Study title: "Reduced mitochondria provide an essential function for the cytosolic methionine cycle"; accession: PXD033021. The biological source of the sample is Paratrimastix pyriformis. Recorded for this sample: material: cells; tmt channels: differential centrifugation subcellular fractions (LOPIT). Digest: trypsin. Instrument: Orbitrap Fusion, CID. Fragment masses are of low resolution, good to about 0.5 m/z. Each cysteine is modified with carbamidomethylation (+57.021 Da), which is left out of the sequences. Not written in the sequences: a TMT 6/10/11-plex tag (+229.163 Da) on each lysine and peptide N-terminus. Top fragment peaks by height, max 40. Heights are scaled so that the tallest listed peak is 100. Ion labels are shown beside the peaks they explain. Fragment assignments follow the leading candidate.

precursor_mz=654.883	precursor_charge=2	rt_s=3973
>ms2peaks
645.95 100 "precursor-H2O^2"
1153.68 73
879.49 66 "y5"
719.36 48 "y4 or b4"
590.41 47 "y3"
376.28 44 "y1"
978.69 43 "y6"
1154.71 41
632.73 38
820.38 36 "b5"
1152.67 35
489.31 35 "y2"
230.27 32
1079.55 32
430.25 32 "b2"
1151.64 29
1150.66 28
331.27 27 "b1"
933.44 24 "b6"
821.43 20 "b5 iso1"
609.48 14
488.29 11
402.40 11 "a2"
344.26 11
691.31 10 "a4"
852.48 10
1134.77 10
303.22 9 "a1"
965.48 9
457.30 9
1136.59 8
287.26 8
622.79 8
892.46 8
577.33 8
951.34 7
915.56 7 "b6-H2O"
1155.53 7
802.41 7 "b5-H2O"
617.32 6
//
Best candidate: TVCETIK
Probability: 0.99
Modified residues: only the fixed ones
Chemical formula: C51[13C]8H103N11[15N]2O17S
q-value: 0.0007
Residues the ladder does not order: C3-E4